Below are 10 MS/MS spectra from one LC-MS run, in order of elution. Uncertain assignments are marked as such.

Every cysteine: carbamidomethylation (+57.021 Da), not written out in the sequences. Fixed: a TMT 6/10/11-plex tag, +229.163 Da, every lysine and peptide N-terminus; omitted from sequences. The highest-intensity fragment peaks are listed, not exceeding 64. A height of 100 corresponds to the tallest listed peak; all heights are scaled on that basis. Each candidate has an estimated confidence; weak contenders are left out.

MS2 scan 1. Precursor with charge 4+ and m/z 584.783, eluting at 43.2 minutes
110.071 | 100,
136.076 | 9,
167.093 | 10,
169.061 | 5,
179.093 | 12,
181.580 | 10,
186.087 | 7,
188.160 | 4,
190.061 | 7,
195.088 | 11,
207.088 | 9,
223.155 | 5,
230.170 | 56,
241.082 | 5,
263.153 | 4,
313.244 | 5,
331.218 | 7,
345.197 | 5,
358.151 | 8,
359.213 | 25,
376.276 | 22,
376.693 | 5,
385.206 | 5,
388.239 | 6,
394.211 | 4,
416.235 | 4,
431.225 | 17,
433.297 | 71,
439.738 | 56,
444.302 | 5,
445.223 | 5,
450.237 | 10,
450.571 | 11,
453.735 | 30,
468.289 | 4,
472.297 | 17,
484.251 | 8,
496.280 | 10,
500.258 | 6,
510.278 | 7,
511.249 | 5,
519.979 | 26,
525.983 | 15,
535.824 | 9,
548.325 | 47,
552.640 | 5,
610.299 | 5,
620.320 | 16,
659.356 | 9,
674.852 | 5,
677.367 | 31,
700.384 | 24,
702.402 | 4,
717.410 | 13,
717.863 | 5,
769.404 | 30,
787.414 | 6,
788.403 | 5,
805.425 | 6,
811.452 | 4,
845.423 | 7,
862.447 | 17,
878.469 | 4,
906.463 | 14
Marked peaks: 376.276 -> y1 +K, 433.297 -> y2 +G, 548.325 -> y3 +D, 677.367 -> y4 +E, 805.425 -> y5 +Q, 862.447 -> y6 +G, 500.258 -> y7^2 +H, 610.299 -> y9^2 +YG, 359.213 -> b1 +E, 472.297 -> b2 +I, 700.384 -> b4 +NN, 659.356 -> y4-H2O, 787.414 -> y5-H2O, 788.403 -> y5-NH3, 394.211 -> y5-H2O^2, 845.423 -> y6-NH3, 769.404 -> b5-H3PO4, 906.463 -> b6-H3PO4, 453.735 -> b6-H3PO4^2, 510.278 -> b7-H3PO4^2, 620.320 -> b9-H3PO4^2, 331.218 -> a1, 444.302 -> a2, 167.093 -> int GH-CO, 186.087 -> int GQ, 195.088 -> int GH, 358.151 -> int YGH, 110.071 -> Imm-H, 136.076 -> Imm-Y, 230.170 -> cleaved tag
Candidate: EINNS[Phospho]HIYGHGQEDGK
How sure: very high, 99%
Other possibilities: n/a

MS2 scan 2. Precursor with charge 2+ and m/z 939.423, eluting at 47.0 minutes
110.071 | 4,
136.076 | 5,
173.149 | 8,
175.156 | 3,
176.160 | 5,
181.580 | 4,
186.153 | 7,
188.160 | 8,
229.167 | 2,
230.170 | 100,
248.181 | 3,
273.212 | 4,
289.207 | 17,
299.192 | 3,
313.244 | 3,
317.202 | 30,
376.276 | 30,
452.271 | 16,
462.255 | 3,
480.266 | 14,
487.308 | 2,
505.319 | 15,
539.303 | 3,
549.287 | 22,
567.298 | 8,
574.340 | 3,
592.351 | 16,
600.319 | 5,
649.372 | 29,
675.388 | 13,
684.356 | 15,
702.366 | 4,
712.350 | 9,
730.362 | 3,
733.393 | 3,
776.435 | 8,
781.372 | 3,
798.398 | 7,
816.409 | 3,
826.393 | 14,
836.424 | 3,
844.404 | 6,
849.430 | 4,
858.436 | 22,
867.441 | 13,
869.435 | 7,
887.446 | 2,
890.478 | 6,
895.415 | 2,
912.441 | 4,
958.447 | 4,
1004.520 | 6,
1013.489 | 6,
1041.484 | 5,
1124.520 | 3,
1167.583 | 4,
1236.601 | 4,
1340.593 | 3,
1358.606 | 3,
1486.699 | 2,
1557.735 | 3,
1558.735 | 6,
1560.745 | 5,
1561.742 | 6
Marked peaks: 376.276 -> y1 +K, 505.319 -> y2 +E, 592.351 -> y3 +S, 317.202 -> b1 +S, 480.266 -> b2 +Y, 567.298 -> b3 +S, 730.362 -> b4 +Y, 844.404 -> b5 +N, 958.447 -> b6 +N, 487.308 -> y2-H2O, 574.340 -> y3-H2O, 675.388 -> y4-CH4SO, 462.255 -> b2-H2O, 549.287 -> b3-H2O, 712.350 -> b4-H2O, 826.393 -> b5-H2O, 1041.484 -> b7-H3PO4, 289.207 -> a1, 452.271 -> a2, 539.303 -> a3, 702.366 -> a4, 816.409 -> a5, 136.076 -> Imm-Y, 230.170 -> cleaved tag
Candidate: SYSYNNT[Phospho]M[Oxidation]SEK
How sure: high, 95%
Other possibilities: n/a

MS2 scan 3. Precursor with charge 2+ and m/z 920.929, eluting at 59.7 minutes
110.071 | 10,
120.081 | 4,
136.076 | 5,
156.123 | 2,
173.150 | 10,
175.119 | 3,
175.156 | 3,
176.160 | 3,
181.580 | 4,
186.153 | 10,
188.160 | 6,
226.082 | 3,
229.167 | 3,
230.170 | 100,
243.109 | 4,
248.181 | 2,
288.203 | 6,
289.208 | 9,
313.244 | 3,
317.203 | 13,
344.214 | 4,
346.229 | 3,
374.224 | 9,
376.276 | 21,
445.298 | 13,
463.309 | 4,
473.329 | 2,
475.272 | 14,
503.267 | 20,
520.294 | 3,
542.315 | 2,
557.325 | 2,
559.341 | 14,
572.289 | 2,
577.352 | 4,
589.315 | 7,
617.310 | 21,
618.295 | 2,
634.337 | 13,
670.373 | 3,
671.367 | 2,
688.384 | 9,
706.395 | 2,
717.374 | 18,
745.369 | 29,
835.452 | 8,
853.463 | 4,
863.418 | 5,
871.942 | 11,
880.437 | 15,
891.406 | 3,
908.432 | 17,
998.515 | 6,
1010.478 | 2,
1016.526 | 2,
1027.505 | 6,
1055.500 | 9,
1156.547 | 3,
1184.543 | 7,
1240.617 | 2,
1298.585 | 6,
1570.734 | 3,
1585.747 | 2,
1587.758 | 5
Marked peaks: 376.276 -> y1 +K, 317.203 -> b1 +S, 374.224 -> b2 +G, 503.267 -> b3 +E, 617.310 -> b4 +N, 745.369 -> b5 +Q, 908.432 -> b6 +Y, 1055.500 -> b7 +F, 1184.543 -> b8 +E, 1298.585 -> b9 +N, 445.298 -> y2-H3PO4, 559.341 -> y3-H3PO4, 688.384 -> y4-H3PO4, 835.452 -> y5-H3PO4, 998.515 -> y6-H3PO4, 1240.617 -> y8-H3PO4, 891.406 -> b6-NH3, 289.208 -> a1, 346.229 -> a2, 475.272 -> a3, 589.315 -> a4, 717.374 -> a5, 880.437 -> a6, 1027.505 -> a7, 1156.547 -> a8, 871.942 -> precursor-H3PO4^2, 243.109 -> int NQ, 120.081 -> Imm-F, 136.076 -> Imm-Y, 230.170 -> cleaved tag
Candidate: SGENQYFENS[Phospho]K
How sure: very high, 99%
Other possibilities: n/a

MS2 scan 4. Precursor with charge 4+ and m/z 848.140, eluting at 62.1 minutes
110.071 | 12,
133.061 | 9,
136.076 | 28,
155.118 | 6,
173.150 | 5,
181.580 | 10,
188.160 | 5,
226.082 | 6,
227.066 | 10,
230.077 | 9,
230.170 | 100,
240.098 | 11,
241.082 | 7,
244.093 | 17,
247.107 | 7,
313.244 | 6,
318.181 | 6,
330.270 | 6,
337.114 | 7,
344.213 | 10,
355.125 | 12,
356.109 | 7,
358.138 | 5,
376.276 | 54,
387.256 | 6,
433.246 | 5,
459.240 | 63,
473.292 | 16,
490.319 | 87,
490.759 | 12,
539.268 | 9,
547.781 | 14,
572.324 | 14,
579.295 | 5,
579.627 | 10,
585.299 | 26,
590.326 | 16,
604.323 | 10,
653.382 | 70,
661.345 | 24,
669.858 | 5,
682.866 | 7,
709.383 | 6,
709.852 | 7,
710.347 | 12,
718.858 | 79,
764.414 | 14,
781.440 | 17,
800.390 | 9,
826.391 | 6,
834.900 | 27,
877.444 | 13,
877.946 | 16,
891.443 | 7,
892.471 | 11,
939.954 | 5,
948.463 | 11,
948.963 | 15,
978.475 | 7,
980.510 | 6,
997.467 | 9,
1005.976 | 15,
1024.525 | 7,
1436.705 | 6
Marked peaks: 376.276 -> y1 +K, 490.319 -> y2 +N, 653.382 -> y3 +Y, 781.440 -> y4 +Q, 1024.525 -> y6 +DQ, 344.213 -> b1 +N, 459.240 -> b2 +D, 572.324 -> b3 +I, 709.383 -> b4 +H, 433.246 -> b5^2 +R, 980.510 -> b6 +D, 490.759 -> b6^2, 547.781 -> b7^2 +N, 604.323 -> b8^2 +I, 661.345 -> b9^2 +N, 1436.705 -> b10 +D, 718.858 -> b10^2, 800.390 -> b11^2 +Y, 473.292 -> y2-NH3, 764.414 -> y4-NH3, 892.471 -> y5-NH3, 539.268 -> b7-NH3^2, 709.852 -> b10-H2O^2, 710.347 -> b10-NH3^2, 834.900 -> b12-H3PO4^2, 891.443 -> b13-H3PO4^2, 948.463 -> b14-H3PO4^2, 1005.976 -> b15-H3PO4^2, 230.077 -> int DN, 244.093 -> int DQ, 358.138 -> int NDQ, 110.071 -> Imm-H, 136.076 -> Imm-Y, 230.170 -> cleaved tag, 948.963 -> b14-H3PO4^2 M+1
Candidate: NDIHRDNINDYS[Phospho]LNDQEDQQYNK
How sure: very high, 99%
Other possibilities: n/a

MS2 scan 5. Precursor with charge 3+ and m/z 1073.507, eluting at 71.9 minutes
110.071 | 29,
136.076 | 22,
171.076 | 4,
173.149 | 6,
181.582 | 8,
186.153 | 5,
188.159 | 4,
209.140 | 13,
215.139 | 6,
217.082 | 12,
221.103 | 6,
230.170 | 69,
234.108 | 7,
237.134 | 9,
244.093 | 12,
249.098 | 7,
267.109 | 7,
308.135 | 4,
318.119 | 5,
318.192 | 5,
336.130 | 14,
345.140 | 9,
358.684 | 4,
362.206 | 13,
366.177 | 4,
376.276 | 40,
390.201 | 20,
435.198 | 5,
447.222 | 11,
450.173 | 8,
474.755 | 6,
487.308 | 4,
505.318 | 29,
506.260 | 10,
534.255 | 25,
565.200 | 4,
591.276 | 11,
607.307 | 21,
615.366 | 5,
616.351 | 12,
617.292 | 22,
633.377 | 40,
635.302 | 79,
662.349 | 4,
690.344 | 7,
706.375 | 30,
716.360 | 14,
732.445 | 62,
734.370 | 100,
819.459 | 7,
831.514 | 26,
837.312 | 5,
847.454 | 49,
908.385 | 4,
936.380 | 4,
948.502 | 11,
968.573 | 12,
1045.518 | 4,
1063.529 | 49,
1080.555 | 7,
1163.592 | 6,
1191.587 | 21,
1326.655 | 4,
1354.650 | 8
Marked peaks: 376.276 -> y1 +K, 505.318 -> y2 +E, 633.377 -> y3 +Q, 732.445 -> y4 +V, 831.514 -> y5 +V, 968.573 -> y6 +H, 390.201 -> b1 +C, 447.222 -> b2 +G, 534.255 -> b3 +S, 635.302 -> b4 +T, 734.370 -> b5 +V, 847.454 -> b6 +I, 948.502 -> b7 +T, 1063.529 -> b8 +D, 1191.587 -> b9 +Q, 1354.650 -> b10 +Y, 487.308 -> y2-H2O, 615.366 -> y3-H2O, 616.351 -> y3-NH3, 617.292 -> b4-H2O, 716.360 -> b5-H2O, 1045.518 -> b8-H2O, 362.206 -> a1, 506.260 -> a3, 607.307 -> a4, 706.375 -> a5, 819.459 -> a6, 1163.592 -> a9, 1326.655 -> a10, 209.140 -> int HV-CO, 215.139 -> int IT, 217.082 -> int TD, 237.134 -> int HV, 244.093 -> int DQ, 249.098 -> int EH-H2O, 267.109 -> int EH, 345.140 -> int TDQ, 366.177 -> int EHV, 110.071 -> Imm-H, 136.076 -> Imm-Y, 230.170 -> cleaved tag
Candidate: CGSTVITDQYVSGQDNS[Phospho]EHVVQEK
How sure: low, 50%
Other possibilities: CGSTVITDQYVS[Phospho]GQDNSEHVVQEK [low, 45%]
The site of the modification is ambiguous.

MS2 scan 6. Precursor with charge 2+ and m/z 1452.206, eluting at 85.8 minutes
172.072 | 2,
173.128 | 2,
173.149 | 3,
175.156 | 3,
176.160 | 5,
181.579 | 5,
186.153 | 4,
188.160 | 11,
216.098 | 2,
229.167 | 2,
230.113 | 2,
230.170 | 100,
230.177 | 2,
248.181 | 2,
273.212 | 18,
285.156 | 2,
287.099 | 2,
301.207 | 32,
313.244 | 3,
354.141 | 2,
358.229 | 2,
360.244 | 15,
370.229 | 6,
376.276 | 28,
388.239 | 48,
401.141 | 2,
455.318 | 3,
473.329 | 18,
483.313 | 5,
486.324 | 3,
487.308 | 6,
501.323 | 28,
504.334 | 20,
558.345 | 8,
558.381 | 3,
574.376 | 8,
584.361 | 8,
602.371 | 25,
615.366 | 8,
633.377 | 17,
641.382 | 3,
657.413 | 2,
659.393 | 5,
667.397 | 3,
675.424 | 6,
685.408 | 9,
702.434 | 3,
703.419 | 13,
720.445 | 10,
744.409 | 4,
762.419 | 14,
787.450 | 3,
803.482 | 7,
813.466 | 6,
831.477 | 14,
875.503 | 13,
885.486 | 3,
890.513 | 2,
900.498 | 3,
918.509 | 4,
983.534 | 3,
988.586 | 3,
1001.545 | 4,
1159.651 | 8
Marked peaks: 376.276 -> y1 +K, 504.334 -> y2 +Q, 633.377 -> y3 +E, 762.419 -> y4 +E, 875.503 -> y5 +L, 988.586 -> y6 +I, 1159.651 -> y8 +GN, 301.207 -> b1 +A, 388.239 -> b2 +S, 501.323 -> b3 +L, 602.371 -> b4 +T, 703.419 -> b5 +T, 831.477 -> b6 +Q, 918.509 -> b7 +S, 486.324 -> y2-H2O, 487.308 -> y2-NH3, 615.366 -> y3-H2O, 744.409 -> y4-H2O, 370.229 -> b2-H2O, 483.313 -> b3-H2O, 584.361 -> b4-H2O, 685.408 -> b5-H2O, 813.466 -> b6-H2O, 900.498 -> b7-H2O, 1001.545 -> b8-H3PO4, 273.212 -> a1, 360.244 -> a2, 473.329 -> a3, 574.376 -> a4, 675.424 -> a5, 803.482 -> a6, 890.513 -> a7, 172.072 -> int GN, 216.098 -> int QS, 230.113 -> int TQ, 285.156 -> int GNI, 287.099 -> int NDG, 401.141 -> int NDGN, 230.170 -> cleaved tag
Candidate: ASLTTQST[Phospho]SNNTNDGNILEEQK
How sure: low, 45%
Other possibilities: ASLTTQSTS[Phospho]NNTNDGNILEEQK [very low, 25%]; ASLTTQSTSNNT[Phospho]NDGNILEEQK [very low, 20%]
The site of the modification is ambiguous.

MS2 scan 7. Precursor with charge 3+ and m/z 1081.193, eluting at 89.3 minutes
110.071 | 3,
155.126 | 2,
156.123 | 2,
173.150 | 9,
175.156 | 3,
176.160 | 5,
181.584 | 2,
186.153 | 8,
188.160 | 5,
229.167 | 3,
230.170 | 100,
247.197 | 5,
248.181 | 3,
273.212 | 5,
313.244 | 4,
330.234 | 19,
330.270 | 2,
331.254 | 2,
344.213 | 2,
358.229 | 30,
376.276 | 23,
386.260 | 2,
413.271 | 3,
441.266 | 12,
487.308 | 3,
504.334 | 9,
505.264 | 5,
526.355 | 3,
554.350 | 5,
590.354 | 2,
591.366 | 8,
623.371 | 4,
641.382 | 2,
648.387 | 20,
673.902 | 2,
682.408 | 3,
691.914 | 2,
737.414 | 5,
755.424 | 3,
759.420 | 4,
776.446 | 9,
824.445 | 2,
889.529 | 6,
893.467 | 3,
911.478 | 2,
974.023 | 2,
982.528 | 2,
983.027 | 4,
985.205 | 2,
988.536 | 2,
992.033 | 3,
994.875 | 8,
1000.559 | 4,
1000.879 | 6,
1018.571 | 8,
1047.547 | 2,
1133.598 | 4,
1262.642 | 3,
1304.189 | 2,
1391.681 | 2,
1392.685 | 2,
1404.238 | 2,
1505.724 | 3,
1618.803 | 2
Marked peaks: 376.276 -> y1 +K, 504.334 -> y2 +Q, 591.366 -> y3 +S, 648.387 -> y4 +G, 776.446 -> y5 +Q, 889.529 -> y6 +L, 1018.571 -> y7 +E, 1133.598 -> y8 +D, 1262.642 -> y9 +E, 1391.681 -> y10 +E, 1505.724 -> y11 +N, 1618.803 -> y12 +L, 988.536 -> y13^2 +K, 358.229 -> b1 +Q, 505.264 -> b2 +M[Oxidation], 487.308 -> y2-NH3, 759.420 -> y5-NH3, 1000.559 -> y7-H2O, 441.266 -> b2-CH4SO, 554.350 -> b3-CH4SO, 330.234 -> a1, 590.354 -> a3, 230.170 -> cleaved tag, 1392.685 -> y10 M+1
Candidate: QM[Oxidation]LS[Phospho]NS[Phospho]SLKLNEEDELQGSQK
How sure: low, 45%
Other possibilities: QM[Oxidation]LS[Phospho]NSS[Phospho]LKLNEEDELQGSQK [very low, 35%]; QM[Oxidation]LSNS[Phospho]S[Phospho]LKLNEEDELQGSQK [very low, 20%]
The site of the modification is ambiguous.

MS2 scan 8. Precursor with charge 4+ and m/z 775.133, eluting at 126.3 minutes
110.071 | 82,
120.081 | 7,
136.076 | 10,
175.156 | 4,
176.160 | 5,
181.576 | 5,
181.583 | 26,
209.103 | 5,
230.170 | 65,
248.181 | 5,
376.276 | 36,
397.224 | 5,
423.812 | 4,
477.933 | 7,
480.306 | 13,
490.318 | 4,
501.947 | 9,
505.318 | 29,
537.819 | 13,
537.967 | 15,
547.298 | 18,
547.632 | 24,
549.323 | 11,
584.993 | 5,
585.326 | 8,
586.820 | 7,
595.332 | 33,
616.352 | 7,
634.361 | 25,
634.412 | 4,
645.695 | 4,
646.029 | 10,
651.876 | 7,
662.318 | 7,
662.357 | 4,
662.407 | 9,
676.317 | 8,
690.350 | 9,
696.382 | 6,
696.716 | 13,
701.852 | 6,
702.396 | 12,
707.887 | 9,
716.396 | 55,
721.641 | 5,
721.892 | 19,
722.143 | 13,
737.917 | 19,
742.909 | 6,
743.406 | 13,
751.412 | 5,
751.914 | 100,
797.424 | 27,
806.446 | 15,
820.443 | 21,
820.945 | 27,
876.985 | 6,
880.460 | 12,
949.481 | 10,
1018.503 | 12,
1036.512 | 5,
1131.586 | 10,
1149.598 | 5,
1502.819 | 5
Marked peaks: 376.276 -> y1 +K, 505.318 -> y2 +E, 634.361 -> y3 +E, 797.424 -> y4 +Y, 480.306 -> b4^2, 537.819 -> b5^2 +D, 595.332 -> b6^2 +D, 397.224 -> b6^3, 651.876 -> b7^2 +I, 716.396 -> b8^2 +E, 477.933 -> b8^3, 1502.819 -> b9 +A, 751.914 -> b9^2, 820.443 -> b10^2 +H, 547.298 -> b10^3, 876.985 -> b11^2 +L, 584.993 -> b11^3, 616.352 -> y3-H2O, 880.460 -> y5-H3PO4, 586.820 -> b6-NH3^2, 707.887 -> b8-NH3^2, 742.909 -> b9-H2O^2, 743.406 -> b9-NH3^2, 209.103 -> int AH, 110.071 -> Imm-H, 136.076 -> Imm-Y, 230.170 -> cleaved tag, 547.632 -> b10^3 M+1, 585.326 -> b11^3 M+1, 820.945 -> b10^2 M+1
Candidate: KRTDDDIEAHLLSS[Phospho]T[Phospho]YEEK
How sure: low, 50%
Other possibilities: KRTDDDIEAHLLS[Phospho]ST[Phospho]YEEK [very low, 35%]; KRTDDDIEAHLLS[Phospho]S[Phospho]TYEEK [very low, 15%]
The site of the modification is ambiguous.

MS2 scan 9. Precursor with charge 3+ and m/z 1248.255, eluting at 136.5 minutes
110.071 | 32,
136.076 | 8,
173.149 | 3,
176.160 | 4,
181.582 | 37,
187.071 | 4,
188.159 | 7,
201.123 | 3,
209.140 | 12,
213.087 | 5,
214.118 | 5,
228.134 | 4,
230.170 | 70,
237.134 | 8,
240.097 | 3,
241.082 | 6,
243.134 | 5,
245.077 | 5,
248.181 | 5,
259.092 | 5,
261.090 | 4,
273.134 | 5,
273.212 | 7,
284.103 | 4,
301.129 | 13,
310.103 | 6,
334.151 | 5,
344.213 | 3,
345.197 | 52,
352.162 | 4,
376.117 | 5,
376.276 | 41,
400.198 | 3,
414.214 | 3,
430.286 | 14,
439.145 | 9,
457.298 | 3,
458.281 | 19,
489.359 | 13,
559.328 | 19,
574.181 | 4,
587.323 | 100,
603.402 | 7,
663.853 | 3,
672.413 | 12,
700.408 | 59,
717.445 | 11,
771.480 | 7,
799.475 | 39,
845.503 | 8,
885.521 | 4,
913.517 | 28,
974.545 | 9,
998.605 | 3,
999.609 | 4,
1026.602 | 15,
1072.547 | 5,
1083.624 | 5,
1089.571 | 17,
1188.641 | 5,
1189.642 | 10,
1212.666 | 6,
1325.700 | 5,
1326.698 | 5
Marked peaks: 376.276 -> y1 +K, 489.359 -> y2 +L, 603.402 -> y3 +N, 717.445 -> y4 +N, 845.503 -> y5 +Q, 974.545 -> y6 +E, 1089.571 -> y7 +D, 1188.641 -> y8 +V, 1325.700 -> y9 +H, 345.197 -> b1 +D, 458.281 -> b2 +I, 587.323 -> b3 +E, 700.408 -> b4 +I, 799.475 -> b5 +V, 913.517 -> b6 +N, 1026.602 -> b7 +L, 1083.624 -> b8 +G, 1212.666 -> b9 +E, 1072.547 -> y7-NH3, 430.286 -> a2, 559.328 -> a3, 672.413 -> a4, 771.480 -> a5, 885.521 -> a6, 998.605 -> a7, 187.071 -> int GE, 209.140 -> int HV-CO, 214.118 -> int VN, 228.134 -> int NL, 237.134 -> int HV, 241.082 -> int EE-H2O, 243.134 -> int IE, 245.077 -> int ED, 259.092 -> int EE, 261.090 -> int ME, 352.162 -> int HVD, 376.117 -> int DME, 110.071 -> Imm-H, 136.076 -> Imm-Y, 230.170 -> cleaved tag, 999.609 -> a7 M+1, 1326.698 -> y9 M+1
Candidate: DIEIVNLGEEETDMEDLY[Phospho]HVDEQNNLK
How sure: low, 55%
Other possibilities: DIEIVNLGEEET[Phospho]DMEDLYHVDEQNNLK [low, 45%]
The site of the modification is ambiguous.

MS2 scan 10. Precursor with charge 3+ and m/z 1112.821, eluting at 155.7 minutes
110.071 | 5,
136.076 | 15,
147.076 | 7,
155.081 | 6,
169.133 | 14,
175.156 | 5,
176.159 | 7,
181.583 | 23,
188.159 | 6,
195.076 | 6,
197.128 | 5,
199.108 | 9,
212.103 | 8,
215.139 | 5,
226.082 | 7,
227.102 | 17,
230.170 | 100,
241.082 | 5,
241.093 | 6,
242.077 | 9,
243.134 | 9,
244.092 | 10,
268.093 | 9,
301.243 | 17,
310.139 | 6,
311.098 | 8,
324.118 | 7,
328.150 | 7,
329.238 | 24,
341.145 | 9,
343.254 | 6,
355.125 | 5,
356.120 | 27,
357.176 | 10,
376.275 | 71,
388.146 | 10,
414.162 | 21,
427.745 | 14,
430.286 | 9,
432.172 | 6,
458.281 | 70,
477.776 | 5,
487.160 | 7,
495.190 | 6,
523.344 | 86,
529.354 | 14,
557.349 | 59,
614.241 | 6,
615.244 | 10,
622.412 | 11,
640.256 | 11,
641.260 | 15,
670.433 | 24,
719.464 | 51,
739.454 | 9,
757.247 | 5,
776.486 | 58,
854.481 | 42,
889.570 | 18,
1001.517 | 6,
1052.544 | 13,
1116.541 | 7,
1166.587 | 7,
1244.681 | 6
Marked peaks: 376.275 -> y1 +K, 523.344 -> y2 +F, 622.412 -> y3 +V, 719.464 -> y4 +P, 776.486 -> y5 +G, 889.570 -> y6 +L, 329.238 -> b1 +V, 458.281 -> b2 +E, 557.349 -> b3 +V, 670.433 -> b4 +L, 1244.681 -> y10-H3PO4, 739.454 -> b5-H3PO4, 854.481 -> b6-H3PO4, 1001.517 -> b7-H3PO4, 1116.541 -> b8-H3PO4, 301.243 -> a1, 430.286 -> a2, 529.354 -> a3, 155.081 -> int GP, 169.133 -> int PV-CO, 197.128 -> int PV, 226.082 -> int NE-H2O, 244.092 -> int NE, 136.076 -> Imm-Y, 230.170 -> cleaved tag
Candidate: VEVLS[Phospho]DM[Oxidation]DNEENYMNS[Phospho]GDLGPVFK
How sure: high, 95%
Other possibilities: VEVLS[Phospho]DM[Oxidation]DNEENY[Phospho]MNSGDLGPVFK [very low, 5%]
The site of the modification is ambiguous.

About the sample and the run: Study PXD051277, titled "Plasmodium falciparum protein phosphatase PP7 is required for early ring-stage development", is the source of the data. Taxonomy: Plasmodium falciparum 3D7. Saponin-lysed schizont pellets, urea lysis, LysC/trypsin digestion, TMT10plex labelling and pooling, SMOAC (TiO2 then Fe-NTA) phosphopeptide enrichment, basic reversed-phase fractionation; Orbitrap Eclipse with HCD MS2 or SPS-MS3 acquisition. Sample details: strain: 3D7 DiCre PP7-HA:loxP; material: schizonts (saponin-lysed parasite pellet); medium: RPMI 1640 with Albumax II in human erythrocytes; extract: SMOAC phosphopeptide enrichment, basic reversed-phase fractionation; tmt channels: vehicle (DMSO) vs rapamycin-induced PP7 disruption, 5 each; fraction: fraction 4. Proteolytic enzyme: trypsin. Setup: Orbitrap Eclipse, HCD.